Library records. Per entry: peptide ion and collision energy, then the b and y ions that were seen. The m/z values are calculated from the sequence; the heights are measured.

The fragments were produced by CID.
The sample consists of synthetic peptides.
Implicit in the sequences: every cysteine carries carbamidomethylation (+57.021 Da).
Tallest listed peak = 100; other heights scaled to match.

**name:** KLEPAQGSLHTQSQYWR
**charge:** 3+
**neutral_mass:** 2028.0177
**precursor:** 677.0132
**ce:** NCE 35
#peak_mz RA annotation
234.644 2.9 b4(2+)
242.186 11.4 b2
262.634 2.1 y3(2+)
270.163 0.7 b5(2+)
334.192 2.1 b6(2+)
361.198 11.4 y2
370.180 1.7 y5(2+)
371.229 56.5 b3
406.219 3.6 b8(2+)
434.209 5.3 y6(2+)
462.761 10.4 b9(2+)
468.282 6.9 b4
484.733 4.3 y7(2+)
524.262 21.0 y3
531.291 46.7 b10(2+)
539.319 11.8 b5
581.814 32.3 b11(2+)
609.804 12.6 y9(2+)
652.320 23.5 y4
653.320 19.2 y10(2+)
667.377 10.6 b6
681.831 9.2 y11(2+)
689.360 5.8 b13(2+)
724.399 7.5 b7
739.352 53.6 y5
745.860 30.6 y12(2+)
753.389 6.3 b14(2+)
781.379 27.2 y13(2+)
811.431 15.4 b8
834.921 21.6 b15(2+)
867.411 55.0 y6
924.515 47.3 b9
927.960 16.8 b16(2+)
968.458 100.0 y7
1061.574 13.1 b10
1105.517 27.7 y8
1162.621 4.1 b11
1305.633 1.5 y10
1362.655 11.6 y11
1377.712 0.7 b13
1490.714 0.9 y12

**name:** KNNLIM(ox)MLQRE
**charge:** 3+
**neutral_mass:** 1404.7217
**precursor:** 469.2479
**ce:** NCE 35
#peak_mz RA annotation
148.060 3.1 y1
152.584 0.1 y2(2+)
179.098 0.1 b3(2+)
216.614 2.7 y3(2+)
235.640 0.8 b4(2+)
243.145 1.6 b2
273.156 5.5 y4(2+)
292.182 11.1 b5(2+)
304.162 12.8 y2
338.676 11.7 y5(2+)
357.188 22.5 b3
365.699 49.9 b6(2+)
412.194 100.0 y6(2+)
431.220 14.9 b7(2+)
432.220 86.7 y3
470.272 0.4 b4
487.762 38.4 b8(2+)
525.278 1.3 y8(2+)
545.304 29.5 y4
551.791 12.2 b9(2+)
582.299 2.0 y9(2+)
583.356 51.5 b5
629.842 18.4 b10(2+)
639.321 2.2 y10(2+)
676.345 55.9 y5
730.392 15.7 b6
823.380 21.7 y6
861.432 13.4 b7
936.464 0.1 y7
974.516 1.4 b8
1049.548 0.1 y8

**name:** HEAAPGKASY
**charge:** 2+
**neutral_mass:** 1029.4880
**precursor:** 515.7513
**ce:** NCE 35
#peak_mz RA annotation
182.081 9.5 y1
253.622 0.2 b5(2+)
267.109 65.9 b2
269.113 13.3 y2
282.132 0.1 b6(2+)
311.663 3.1 y6(2+)
338.146 15.6 b3
340.150 4.6 y3
346.180 4.4 b7(2+)
347.182 0.7 y7(2+)
381.698 25.6 b8(2+)
382.701 0.5 y8(2+)
409.183 76.7 b4
425.214 38.0 b9(2+)
447.222 0.2 y9(2+)
468.245 3.0 y4
525.267 2.3 y5
563.257 14.7 b6
622.320 93.8 y6
691.352 25.7 b7
693.357 33.2 y7
762.389 7.8 b8
764.394 100.0 y8
849.421 2.2 b9
893.436 32.9 y9

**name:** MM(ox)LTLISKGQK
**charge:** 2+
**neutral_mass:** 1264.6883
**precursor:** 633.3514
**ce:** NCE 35
#peak_mz RA annotation
274.164 0.8 y5(2+)
275.171 8.1 y2
279.083 27.5 b2
332.193 18.0 y3
387.248 5.3 y7(2+)
392.167 36.1 b3
437.771 4.9 y8(2+)
460.288 13.8 y4
493.215 12.1 b4
494.314 16.4 y9(2+)
496.269 0.5 b9(2+)
547.320 55.5 y5
560.299 3.5 b10(2+)
606.299 19.6 b5
660.404 38.5 y6
719.383 18.6 b6
773.488 33.3 y7
806.415 1.8 b7
874.536 100.0 y8
934.510 5.4 b8
987.620 46.0 y9
991.531 8.6 b9
1119.590 19.5 b10

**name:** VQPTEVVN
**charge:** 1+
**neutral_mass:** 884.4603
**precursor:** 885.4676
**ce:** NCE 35
#peak_mz RA annotation
325.187 0.1 b3
331.198 0.2 y3
426.235 1.4 b4
460.240 1.0 y4
555.277 9.9 b5
561.288 0.3 y5
654.346 56.9 b6
658.341 100.0 y6
753.414 89.6 b7
786.399 0.7 y7

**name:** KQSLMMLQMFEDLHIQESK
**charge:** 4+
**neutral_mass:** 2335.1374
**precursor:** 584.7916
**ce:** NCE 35
#peak_mz RA annotation
172.600 0.1 b3(2+)
182.097 0.1 y3(2+)
229.142 0.4 b4(2+)
234.145 2.1 y2
246.127 0.2 y4(2+)
247.801 0.1 y6(3+)
257.161 1.2 b2
294.662 1.1 b5(2+)
302.669 0.6 y5(2+)
323.838 0.3 y8(3+)
344.193 1.0 b3
360.183 3.2 b6(2+)
363.187 0.4 y3
371.198 1.5 y6(2+)
415.875 4.3 y10(3+)
416.725 25.3 b7(2+)
427.740 11.6 y7(2+)
457.277 6.0 b4
480.754 21.8 b8(2+)
485.254 4.3 y8(2+)
502.242 22.7 y12(3+)
539.936 24.4 y13(3+)
546.274 13.2 b9(2+)
549.775 17.9 y9(2+)
578.279 1.8 b14(3+)
588.317 1.4 b5
604.330 1.3 y5
619.808 1.7 b10(2+)
623.309 93.0 y10(2+)
627.297 2.4 y15(3+)
684.330 1.6 b11(2+)
688.829 100.0 y11(2+)
701.674 2.0 b17(3+)
719.358 30.3 b6
736.688 1.6 y18(3+)
741.389 2.5 y6
741.843 2.5 b12(2+)
752.859 72.7 y12(2+)
809.401 14.4 y13(2+)
832.442 12.3 b7
854.473 0.4 y7
874.921 6.9 y14(2+)
923.457 0.2 b15(2+)
940.441 0.1 y15(2+)
960.501 6.9 b8
969.500 0.1 y8
1040.499 0.1 y17(2+)
1052.007 0.1 b17(2+)
1091.541 0.7 b9
1098.543 0.1 y9
1104.529 0.1 y18(2+)
1245.611 0.1 y10

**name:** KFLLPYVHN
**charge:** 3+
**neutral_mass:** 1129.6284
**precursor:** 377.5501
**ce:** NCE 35
#peak_mz RA annotation
133.061 0.5 y1
185.098 0.9 y3(2+)
195.131 0.2 b3(2+)
251.673 2.2 b4(2+)
270.120 1.2 y2
276.171 0.6 b2
300.199 6.3 b5(2+)
315.156 100.0 y5(2+)
369.188 17.1 y3
381.731 0.5 b6(2+)
389.255 18.0 b3
428.240 0.1 y7(2+)
431.265 0.6 b7(2+)
502.339 50.8 b4
532.251 17.6 y4
599.392 7.6 b5
629.304 19.3 y5
742.388 0.1 y6
762.455 0.6 b6
855.472 0.1 y7
861.523 0.1 b7

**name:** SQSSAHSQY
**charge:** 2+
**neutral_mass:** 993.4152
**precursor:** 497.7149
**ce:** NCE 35
#peak_mz RA annotation
182.081 35.4 y1
216.098 41.8 b2
267.619 0.6 y4(2+)
299.633 1.5 b6(2+)
303.130 6.0 b3
303.138 6.0 y5(2+)
310.140 7.9 y2
343.149 1.5 b7(2+)
390.162 7.1 b4
390.170 7.1 y7(2+)
397.172 8.2 y3
407.178 50.1 b8(2+)
454.199 7.8 y8(2+)
461.199 8.8 b5
534.231 5.6 y4
598.258 13.7 b6
605.268 6.5 y5
685.290 9.6 b7
692.300 18.6 y6
779.332 100.0 y7
813.349 49.6 b8
907.390 0.5 y8

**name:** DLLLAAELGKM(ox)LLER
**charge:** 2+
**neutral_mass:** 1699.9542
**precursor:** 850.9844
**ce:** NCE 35
#peak_mz RA annotation
304.162 6.4 y2
342.202 40.4 b3
417.246 10.0 y3
431.744 0.5 y7(2+)
455.286 18.7 b4
488.286 3.5 y8(2+)
526.324 23.9 b5
530.330 18.9 y4
552.808 7.4 y9(2+)
586.323 2.9 b11(2+)
588.326 13.5 y10(2+)
597.361 22.1 b6
623.845 25.5 y11(2+)
677.365 35.2 y5
680.387 49.2 y12(2+)
699.407 1.5 b13(2+)
726.403 52.0 b7
736.929 35.4 y13(2+)
793.471 36.8 y14(2+)
805.460 34.8 y6
839.487 20.4 b8
862.482 98.3 y7
896.509 12.7 b9
975.566 77.5 y8
1024.604 3.1 b10
1104.608 75.4 y9
1171.639 7.2 b11
1175.645 100.0 y10
1246.682 83.6 y11
1284.723 6.4 b12
1359.766 21.3 y12
1397.807 6.9 b13
1472.850 2.5 y13
1526.850 11.9 b14

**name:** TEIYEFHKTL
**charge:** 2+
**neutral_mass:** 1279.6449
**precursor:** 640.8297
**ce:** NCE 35
#peak_mz RA annotation
231.098 27.0 b2
233.150 10.3 y2
323.190 7.0 y5(2+)
344.182 22.0 b3
361.245 19.1 y3
469.243 6.8 y7(2+)
498.303 18.3 y4
507.245 7.4 b4
525.785 55.2 y8(2+)
575.282 100.0 b9(2+)
590.306 6.3 y9(2+)
645.372 5.1 y5
774.414 24.2 y6
783.356 4.8 b6
920.415 21.9 b7
937.478 42.7 y7
1048.510 27.0 b8
1050.562 18.1 y8
1149.557 4.1 b9

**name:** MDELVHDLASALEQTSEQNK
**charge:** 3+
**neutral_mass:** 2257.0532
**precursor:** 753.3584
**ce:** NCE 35
#peak_mz RA annotation
247.075 1.5 b2
261.156 10.7 y2
303.148 0.2 y5(2+)
363.168 1.4 b6(2+)
376.117 2.9 b3
389.214 14.3 y3
417.701 6.8 y7(2+)
477.223 2.9 b8(2+)
482.223 5.1 y8(2+)
489.201 2.4 b4
512.742 8.0 b9(2+)
518.257 30.6 y4
538.765 11.3 y9(2+)
556.258 12.1 b10(2+)
574.283 7.6 y10(2+)
588.270 24.7 b5
591.777 38.5 b11(2+)
605.289 67.8 y5
617.799 3.6 y11(2+)
648.319 56.0 b12(2+)
653.318 6.5 y12(2+)
706.337 57.0 y6
709.860 10.7 y13(2+)
712.840 71.1 b13(2+)
725.329 36.3 b6
776.869 38.8 b14(2+)
827.393 100.0 b15(2+)
834.395 48.1 y7
840.356 7.6 b7
870.909 29.8 b16(2+)
885.437 6.9 y16(2+)
935.430 44.2 b17(2+)
953.440 12.4 b8
963.438 47.6 y8
999.460 59.0 b18(2+)
1006.500 7.8 y18(2+)
1024.477 32.6 b9
1064.014 2.4 y19(2+)
1076.522 9.9 y9
1111.509 9.0 b10
1147.559 2.4 y10
1182.546 19.0 b11
1234.591 2.4 y11
1295.630 16.0 b12
1424.673 6.0 b13
1552.731 0.5 b14
1653.779 0.3 b15
1740.811 0.1 b16
1869.854 0.1 b17
1882.950 0.1 y17